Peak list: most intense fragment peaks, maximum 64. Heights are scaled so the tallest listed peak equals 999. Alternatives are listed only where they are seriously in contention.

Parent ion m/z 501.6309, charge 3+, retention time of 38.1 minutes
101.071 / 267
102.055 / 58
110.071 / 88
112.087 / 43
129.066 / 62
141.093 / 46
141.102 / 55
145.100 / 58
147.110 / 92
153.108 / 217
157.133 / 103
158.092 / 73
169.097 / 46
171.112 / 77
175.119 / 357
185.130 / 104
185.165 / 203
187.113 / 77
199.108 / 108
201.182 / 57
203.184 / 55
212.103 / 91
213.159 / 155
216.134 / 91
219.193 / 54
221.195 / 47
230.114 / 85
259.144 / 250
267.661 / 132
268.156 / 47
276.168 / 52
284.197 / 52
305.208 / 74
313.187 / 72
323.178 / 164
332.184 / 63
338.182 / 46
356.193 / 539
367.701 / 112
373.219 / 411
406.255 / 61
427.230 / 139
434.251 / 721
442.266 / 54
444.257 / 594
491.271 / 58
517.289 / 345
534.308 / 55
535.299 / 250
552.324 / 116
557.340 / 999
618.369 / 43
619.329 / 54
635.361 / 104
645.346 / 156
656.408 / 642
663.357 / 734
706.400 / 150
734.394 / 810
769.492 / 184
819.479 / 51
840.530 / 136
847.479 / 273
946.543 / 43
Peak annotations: [(175.119, "y1 +R"), (276.168, "y2 +T"), (373.219, "y3 +P"), (187.113, "y3²⁺"), (444.257, "y4 +A"), (557.340, "y5 +L"), (656.408, "y6 +V"), (769.492, "y7 +L"), (840.530, "y8 +A"), (434.251, "b1 +[iTRAQ8plex]-E"), (535.299, "b2 +T"), (663.357, "b3 +Q"), (734.394, "b4 +A"), (847.479, "b5 +L"), (946.543, "b6 +V"), (158.092, "y1-NH3"), (356.193, "y3-NH3"), (427.230, "y4-NH3"), (517.289, "b2-H2O"), (645.346, "b3-H2O"), (406.255, "a1"), (635.361, "a3"), (706.400, "a4"), (141.102, "int. AP-CO"), (157.133, "int. AL-CO"), (169.097, "int. AP"), (171.112, "int. PT-CO"), (185.130, "int. AL"), (185.165, "int. LV-CO"), (199.108, "int. PT"), (212.103, "int. TQ-H2O"), (213.159, "int. LV"), (230.114, "int. TQ"), (284.197, "int. ALV"), (313.187, "int. QAL"), (101.071, "Imm-Q"), (102.055, "Imm-E"), (112.087, "Imm-R-NH3")]
Possible identities: {"[iTRAQ8plex]-ETQALVLAPTR": 0.99}
Modified residues: an iTRAQ 8-plex tag on the N-terminus
Formula: C59[13C]7H115N18[15N]O20
Theoretical neutral mass: 1501.8771 Da
Error: -4.1 ppm
Matched intensity: 81%
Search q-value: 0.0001
Measured neutral mass: 1501.871 Da

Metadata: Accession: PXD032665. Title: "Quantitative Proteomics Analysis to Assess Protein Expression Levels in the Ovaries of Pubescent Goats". The sample was sourced from Capra hircus. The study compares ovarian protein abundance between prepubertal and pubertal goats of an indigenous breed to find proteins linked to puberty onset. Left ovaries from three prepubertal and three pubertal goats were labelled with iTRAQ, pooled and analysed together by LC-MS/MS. Recorded for this sample: strain: Anhui white goat; material: ovary; itraq mix: prepubertal and pubertal ovaries. Enzyme: trypsin. Spectra from Q Exactive HF.